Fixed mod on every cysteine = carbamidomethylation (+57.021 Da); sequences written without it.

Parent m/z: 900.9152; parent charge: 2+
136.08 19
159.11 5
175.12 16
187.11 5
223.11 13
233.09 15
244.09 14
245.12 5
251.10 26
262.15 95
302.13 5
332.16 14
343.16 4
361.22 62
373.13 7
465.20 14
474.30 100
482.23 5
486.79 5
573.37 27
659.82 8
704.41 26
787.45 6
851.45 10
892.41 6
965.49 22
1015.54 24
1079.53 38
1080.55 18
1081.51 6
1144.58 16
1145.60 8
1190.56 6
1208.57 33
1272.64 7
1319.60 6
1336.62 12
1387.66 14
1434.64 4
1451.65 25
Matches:
- YSVDQENNM(+15.99)MVLVSR (confidence 0.95)
PTMs: oxidation on M9
Chemical formula: C74H121N21O27S2
Monoisotopic mass: 1799.8182 Da
Intensity explained: 94%
Bonds covered: 13 of 14
Species: Homo sapiens
Residues whose order the peaks leave open: Y1-S2
Assignments: Y immonium (136.08) | SV-28 internal (159.11) | y1 (175.12) | SV internal (187.11) | a2 (223.11) | b2-18 (233.09) | DQ internal (244.09) | y2-17 (245.12) | b2 (251.10) | y2 (262.15) | SVD internal (302.13) | b3-18 (332.16) | VDQ internal (343.16) | y3 (361.22) | DQE internal (373.13) | b4 (465.20) | y4 (474.30) | y5 (573.37) | y11-18^2 (659.82) | y6 (704.41) | y7-64 (787.45) | y7 (851.45) | prec-17^2 (892.41) | y8 (965.49) | y9-64 (1015.54) | y9 (1079.53) | y10-64 (1144.58) | y10-18 (1190.56) | y10 (1208.57) | y11-64 (1272.64) | y11-17 (1319.60) | y11 (1336.62) | y12-64 (1387.66) | y12-17 (1434.64) | y12 (1451.65)

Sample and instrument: The sample analysed here came from Homo sapiens. Cleavage enzyme: trypsin. Fragmentation method: HCD.